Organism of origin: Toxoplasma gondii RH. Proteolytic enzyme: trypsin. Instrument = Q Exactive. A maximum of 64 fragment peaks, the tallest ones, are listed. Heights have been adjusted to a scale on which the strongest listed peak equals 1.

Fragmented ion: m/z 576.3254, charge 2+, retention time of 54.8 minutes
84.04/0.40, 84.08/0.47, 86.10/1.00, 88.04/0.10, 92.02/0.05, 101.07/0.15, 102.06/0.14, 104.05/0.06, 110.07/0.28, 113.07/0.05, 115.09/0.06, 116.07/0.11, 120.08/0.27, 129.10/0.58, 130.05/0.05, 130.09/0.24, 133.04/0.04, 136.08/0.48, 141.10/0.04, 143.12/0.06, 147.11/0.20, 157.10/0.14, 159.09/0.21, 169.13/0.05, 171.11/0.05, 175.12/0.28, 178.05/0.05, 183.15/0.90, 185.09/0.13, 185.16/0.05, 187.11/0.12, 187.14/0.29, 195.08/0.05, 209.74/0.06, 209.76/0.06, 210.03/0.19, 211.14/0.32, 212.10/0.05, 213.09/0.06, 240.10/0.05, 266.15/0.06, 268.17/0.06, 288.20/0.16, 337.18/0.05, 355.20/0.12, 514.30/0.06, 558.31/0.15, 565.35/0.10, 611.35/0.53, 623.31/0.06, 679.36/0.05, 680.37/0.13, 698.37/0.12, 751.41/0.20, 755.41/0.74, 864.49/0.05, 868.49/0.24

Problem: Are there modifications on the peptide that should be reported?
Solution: The answer is no.

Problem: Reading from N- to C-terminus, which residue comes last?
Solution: Arginine (R)

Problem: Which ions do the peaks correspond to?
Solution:
175.12 → y_1 +R
288.20 → y_2 +L
514.30 → y_4 +PE
611.35 → y_5 +P
755.41 → y_7 +GS
868.49 → y_8 +L
187.11 → b_2 +VS
680.37 → y_6-H2O
266.15 → b_3-H2O
268.17 → int PLG
355.20 → int SPLG
84.04 → immonium E-H2O
86.10 → immonium L/I
102.06 → immonium E

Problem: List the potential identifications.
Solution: VSPLGSPPELR
Posterior probability: 99%

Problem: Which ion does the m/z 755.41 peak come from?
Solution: The signal at m/z 755.41 corresponds to y_7, namely the last 7 residues (GSPPELR), charge 1+.